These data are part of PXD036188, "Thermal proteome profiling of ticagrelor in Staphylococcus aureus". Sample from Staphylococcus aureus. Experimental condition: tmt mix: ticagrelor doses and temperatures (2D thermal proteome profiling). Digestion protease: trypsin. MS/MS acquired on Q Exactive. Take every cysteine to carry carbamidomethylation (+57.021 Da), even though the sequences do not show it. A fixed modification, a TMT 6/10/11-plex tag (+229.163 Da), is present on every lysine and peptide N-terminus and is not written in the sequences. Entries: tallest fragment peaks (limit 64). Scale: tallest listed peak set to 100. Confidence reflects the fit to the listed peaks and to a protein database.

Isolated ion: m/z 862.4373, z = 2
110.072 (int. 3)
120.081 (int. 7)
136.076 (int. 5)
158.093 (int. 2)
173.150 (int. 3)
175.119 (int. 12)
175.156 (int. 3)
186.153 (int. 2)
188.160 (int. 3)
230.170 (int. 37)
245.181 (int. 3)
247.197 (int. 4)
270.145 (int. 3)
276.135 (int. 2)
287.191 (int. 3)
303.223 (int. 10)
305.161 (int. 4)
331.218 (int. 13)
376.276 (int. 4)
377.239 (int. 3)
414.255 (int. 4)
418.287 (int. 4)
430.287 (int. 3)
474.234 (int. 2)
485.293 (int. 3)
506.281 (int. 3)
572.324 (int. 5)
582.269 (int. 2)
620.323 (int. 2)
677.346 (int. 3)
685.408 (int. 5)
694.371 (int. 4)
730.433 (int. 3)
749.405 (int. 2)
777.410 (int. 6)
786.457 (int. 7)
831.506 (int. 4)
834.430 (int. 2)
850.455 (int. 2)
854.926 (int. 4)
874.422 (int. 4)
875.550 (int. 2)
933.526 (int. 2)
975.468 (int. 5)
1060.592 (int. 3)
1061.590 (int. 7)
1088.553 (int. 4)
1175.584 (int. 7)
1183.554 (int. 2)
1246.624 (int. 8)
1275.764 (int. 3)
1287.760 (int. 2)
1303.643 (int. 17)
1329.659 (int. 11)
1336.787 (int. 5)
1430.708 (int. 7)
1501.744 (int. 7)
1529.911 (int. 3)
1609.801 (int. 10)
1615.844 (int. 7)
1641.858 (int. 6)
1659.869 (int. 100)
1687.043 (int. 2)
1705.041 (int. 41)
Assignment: TM[Oxidation]ASITFQNYFR (0.99)
Modified residues: oxidation on M2
Chemical formula: C75[13C]4H119N18[15N]O22S
Theoretical neutral mass: 1722.8602 Da
Matched intensity: 37%
Protein match: Protein translocase subunit SecA 1 (secA1, Q99VM2)
Organism: Staphylococcus aureus
Order not fixed by the main ion series: F7-F11
Ions assigned: 120.081 (immonium F); 136.076 (immonium Y); 158.093 (y(1)-NH3); 175.119 (y(1)); 230.170 (intact tag); 303.223 (a(1)); 305.161 (y(2)-NH3); 331.218 (b(1)); 414.255 (b(2)-CH4SO); 485.293 (b(3)-CH4SO); 572.324 (b(4)-CH4SO); 582.269 (y(4)-NH3); 685.408 (b(5)-CH4SO); 749.405 (b(5)); 786.457 (b(6)-CH4SO); 850.455 (b(6)); 874.422 (y(6)); 933.526 (b(7)-CH4SO); 975.468 (y(7)); 1061.590 (b(8)-CH4SO); 1088.553 (y(8)); 1175.584 (y(9)); 1246.624 (y(10)); 1329.659 (y(11)-CH4SO)